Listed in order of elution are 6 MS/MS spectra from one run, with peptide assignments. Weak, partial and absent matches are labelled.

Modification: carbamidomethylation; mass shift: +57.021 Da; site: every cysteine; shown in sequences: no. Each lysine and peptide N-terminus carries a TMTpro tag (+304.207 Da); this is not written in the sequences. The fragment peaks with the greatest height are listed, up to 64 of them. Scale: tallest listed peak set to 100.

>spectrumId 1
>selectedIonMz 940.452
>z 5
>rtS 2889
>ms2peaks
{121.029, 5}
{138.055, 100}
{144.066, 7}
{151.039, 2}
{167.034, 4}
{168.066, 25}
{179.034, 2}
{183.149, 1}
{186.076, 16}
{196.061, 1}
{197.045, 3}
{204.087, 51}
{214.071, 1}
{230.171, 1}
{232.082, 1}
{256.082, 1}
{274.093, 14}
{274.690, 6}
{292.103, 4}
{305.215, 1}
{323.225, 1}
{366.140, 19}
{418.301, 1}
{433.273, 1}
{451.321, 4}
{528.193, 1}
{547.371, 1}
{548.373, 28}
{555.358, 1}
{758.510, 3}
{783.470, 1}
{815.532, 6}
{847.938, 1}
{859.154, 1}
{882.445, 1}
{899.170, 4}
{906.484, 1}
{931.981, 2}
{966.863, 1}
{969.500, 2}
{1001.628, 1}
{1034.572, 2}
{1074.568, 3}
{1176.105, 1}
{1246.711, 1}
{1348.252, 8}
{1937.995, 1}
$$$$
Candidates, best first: unassigned

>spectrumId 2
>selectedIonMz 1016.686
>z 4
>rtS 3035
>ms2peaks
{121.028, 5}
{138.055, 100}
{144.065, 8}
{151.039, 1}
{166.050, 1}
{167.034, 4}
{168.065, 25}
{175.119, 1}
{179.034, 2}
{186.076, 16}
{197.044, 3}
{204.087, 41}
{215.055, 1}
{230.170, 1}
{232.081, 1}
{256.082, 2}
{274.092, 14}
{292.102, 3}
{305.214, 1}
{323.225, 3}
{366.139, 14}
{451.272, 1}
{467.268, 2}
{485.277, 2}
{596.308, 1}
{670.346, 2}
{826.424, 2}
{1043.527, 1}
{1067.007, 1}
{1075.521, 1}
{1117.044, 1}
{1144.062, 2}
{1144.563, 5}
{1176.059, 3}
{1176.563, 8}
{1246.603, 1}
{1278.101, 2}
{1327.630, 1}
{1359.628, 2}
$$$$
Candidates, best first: not identified

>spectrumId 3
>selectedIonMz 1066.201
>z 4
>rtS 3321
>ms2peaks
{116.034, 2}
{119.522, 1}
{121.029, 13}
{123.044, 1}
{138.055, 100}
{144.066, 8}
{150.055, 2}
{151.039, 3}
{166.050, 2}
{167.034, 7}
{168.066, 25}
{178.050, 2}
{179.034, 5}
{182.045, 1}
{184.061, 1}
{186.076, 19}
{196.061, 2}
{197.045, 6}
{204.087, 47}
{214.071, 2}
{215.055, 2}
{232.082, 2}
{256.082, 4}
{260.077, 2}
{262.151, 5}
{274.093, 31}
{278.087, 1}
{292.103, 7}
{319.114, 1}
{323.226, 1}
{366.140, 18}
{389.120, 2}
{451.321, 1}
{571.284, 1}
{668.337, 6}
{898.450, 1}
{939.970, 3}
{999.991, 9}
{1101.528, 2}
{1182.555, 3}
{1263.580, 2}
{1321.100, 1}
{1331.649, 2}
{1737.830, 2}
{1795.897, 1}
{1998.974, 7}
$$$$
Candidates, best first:
  FENQTGFPPPDSR carrying about 2466 Da of N-glycan of unsettled composition [90%]
What each peak is:
mz,ion
138.055,HexNAc fragment
204.087,HexNAc
274.093,NeuAc-H2O
168.066,HexNAc-2H2O
186.076,HexNAc-H2O
366.140,HexHexNAc
999.991,Y1^2+
144.066,HexNAc fragment
292.103,NeuAc
1998.974,Y1
668.337,y6
262.151,y2
1182.555,Y3^2+
1101.528,y10
1263.580,Y4^2+
898.450,Y0^2+
1795.897,Y0
571.284,y5

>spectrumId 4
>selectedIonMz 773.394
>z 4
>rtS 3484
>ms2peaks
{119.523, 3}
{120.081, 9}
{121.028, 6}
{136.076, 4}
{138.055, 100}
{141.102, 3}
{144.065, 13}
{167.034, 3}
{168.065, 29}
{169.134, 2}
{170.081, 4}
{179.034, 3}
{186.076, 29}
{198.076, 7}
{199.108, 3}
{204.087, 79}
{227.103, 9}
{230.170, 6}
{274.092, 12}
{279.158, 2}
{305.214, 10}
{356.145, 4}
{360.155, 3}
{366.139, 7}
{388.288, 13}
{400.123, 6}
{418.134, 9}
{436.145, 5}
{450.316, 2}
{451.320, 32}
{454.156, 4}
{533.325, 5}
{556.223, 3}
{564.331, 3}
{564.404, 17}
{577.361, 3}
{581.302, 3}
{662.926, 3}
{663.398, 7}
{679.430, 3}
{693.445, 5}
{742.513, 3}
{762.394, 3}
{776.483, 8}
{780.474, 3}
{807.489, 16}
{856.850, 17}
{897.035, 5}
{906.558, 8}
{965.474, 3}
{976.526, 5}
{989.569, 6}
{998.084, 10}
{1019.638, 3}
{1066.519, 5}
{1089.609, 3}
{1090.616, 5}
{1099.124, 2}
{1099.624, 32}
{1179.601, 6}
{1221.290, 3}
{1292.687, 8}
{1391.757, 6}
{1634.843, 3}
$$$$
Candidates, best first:
  EVNDTLLVNELK plus an N-glycan near 1095 Da; its composition is open [90%]
What each peak is:
mz,ion
138.055,HexNAc fragment
204.087,HexNAc
451.320,y1
1099.624,Y1^2+
186.076,HexNAc-H2O
168.065,HexNAc-2H2O
564.404,y2
807.489,y4
144.065,HexNAc fragment
998.084,Y0^2+
305.214,intact tag
906.558,y5
366.139,HexHexNAc
693.445,y3
533.325,b2
976.526,b6
1019.638,y6
1089.609,b7
762.394,b4

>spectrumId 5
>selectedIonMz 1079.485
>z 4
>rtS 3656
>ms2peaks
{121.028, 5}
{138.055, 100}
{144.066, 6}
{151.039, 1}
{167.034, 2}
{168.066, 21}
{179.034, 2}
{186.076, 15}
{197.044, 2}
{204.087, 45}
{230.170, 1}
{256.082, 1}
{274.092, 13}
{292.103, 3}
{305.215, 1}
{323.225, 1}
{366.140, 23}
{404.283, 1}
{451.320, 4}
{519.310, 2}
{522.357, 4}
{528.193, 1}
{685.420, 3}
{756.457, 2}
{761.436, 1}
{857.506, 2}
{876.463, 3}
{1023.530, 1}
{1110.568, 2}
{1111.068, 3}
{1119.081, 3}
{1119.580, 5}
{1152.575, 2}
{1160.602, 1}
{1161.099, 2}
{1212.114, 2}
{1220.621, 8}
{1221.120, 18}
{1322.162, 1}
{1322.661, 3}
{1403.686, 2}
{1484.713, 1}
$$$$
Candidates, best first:
  VDLEDFEN[+2075.7299]NTAYAK selected as M+2 [90%]
Share of listed intensity explained: 91%
What each peak is:
mz,ion
138.055,HexNAc fragment
204.087,HexNAc
366.140,HexHexNAc
168.066,HexNAc-2H2O
1221.120,Y1^2+ isotope
186.076,HexNAc-H2O
274.092,NeuAc-H2O
1220.621,Y1^2+
144.066,HexNAc fragment
1119.580,Y0^2+ isotope
451.320,y1
522.357,y2
292.103,NeuAc
685.420,y3
1119.081,Y0^2+
876.463,b5
1322.661,Y2^2+ isotope
756.457,y4
857.506,y5
519.310,b2
1152.575,b7
528.193,Hex2HexNAc
404.283,b1
761.436,b4
305.215,intact tag
1322.162,Y2^2+
1023.530,b6

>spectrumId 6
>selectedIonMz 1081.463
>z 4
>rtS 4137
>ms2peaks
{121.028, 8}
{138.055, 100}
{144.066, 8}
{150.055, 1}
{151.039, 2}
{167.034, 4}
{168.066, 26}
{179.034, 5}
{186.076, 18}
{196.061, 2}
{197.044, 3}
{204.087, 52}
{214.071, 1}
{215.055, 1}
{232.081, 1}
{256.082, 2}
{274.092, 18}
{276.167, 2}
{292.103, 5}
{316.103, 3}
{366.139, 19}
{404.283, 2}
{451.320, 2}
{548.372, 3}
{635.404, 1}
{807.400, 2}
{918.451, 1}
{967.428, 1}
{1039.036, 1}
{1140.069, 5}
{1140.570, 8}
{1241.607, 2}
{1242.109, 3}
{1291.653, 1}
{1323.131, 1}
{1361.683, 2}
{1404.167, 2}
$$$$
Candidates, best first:
  VCQDCPLLAPLN[+2245.7990]DTR selected as M+1 [90%]
Share of listed intensity explained: 86%
What each peak is:
mz,ion
138.055,HexNAc fragment
204.087,HexNAc
168.066,HexNAc-2H2O
366.139,HexHexNAc
274.092,NeuAc-H2O
186.076,HexNAc-H2O
1140.570,Y1^2+ isotope
144.066,HexNAc fragment
1140.069,Y1^2+
292.103,NeuAc
1242.109,Y2^2+ isotope
807.400,b4
276.167,y2
404.283,b1
1361.683,b9
1241.607,Y2^2+
967.428,b5

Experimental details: organism=Homo sapiens. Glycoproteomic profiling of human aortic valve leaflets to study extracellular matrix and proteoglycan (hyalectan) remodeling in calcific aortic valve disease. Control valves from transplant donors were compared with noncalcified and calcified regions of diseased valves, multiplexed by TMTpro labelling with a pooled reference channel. The sample: material: aortic valve leaflet; extract: guanidine HCl extract, glycopeptide enriched (HILIC-Z); multiplexed groups: control valve, noncalcified and calcified regions of diseased valve, pooled reference. Digestion of the proteins employed trypsin. The instrument in this experiment was Orbitrap Ascend; ions were fragmented by HCD.